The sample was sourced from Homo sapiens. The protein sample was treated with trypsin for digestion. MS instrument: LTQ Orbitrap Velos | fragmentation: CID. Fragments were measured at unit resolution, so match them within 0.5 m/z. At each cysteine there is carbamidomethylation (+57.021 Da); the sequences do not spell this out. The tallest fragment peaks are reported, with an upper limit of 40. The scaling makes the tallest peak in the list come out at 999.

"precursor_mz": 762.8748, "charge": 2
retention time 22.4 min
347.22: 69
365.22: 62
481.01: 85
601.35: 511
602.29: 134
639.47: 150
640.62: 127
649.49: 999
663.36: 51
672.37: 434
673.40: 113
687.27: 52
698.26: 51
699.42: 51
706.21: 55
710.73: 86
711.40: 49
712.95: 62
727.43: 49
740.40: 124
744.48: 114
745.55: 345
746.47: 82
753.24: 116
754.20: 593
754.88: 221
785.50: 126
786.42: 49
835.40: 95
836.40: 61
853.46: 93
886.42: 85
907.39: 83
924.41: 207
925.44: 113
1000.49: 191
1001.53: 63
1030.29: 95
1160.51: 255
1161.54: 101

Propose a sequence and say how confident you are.
NIHCNTIAPNAGSR
Est. probability: 99%

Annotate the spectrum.
b_3-H2O (347.22), b_3 (365.22), y_6 (601.35), y_6 13C (602.29), b_5 (639.47), y_12^2 (649.49), y_7 (672.37), y_7 13C (673.40), y_13^2 (706.21), b_6 (740.40), parent-H2O^2 (754.20), y_8 (785.50), y_8 13C (786.42), b_7-H2O (835.40), b_7 (853.46), y_9 (886.42), b_8-NH3 (907.39), b_8 (924.41), b_8 13C (925.44), y_10 (1000.49), y_10 13C (1001.53), y_11 (1160.51), y_11 13C (1161.54)

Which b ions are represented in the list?
b3, b5, b6, b7 and b8.

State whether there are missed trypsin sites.
No, none.

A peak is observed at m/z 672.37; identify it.
That peak, m/z 672.37, is y_7: the last 7 residues (APNAGSR), charge 1+.

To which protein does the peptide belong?
Peroxisomal multifunctional enzyme type 2 (HSD17B4, P51659), residues 186 to 199.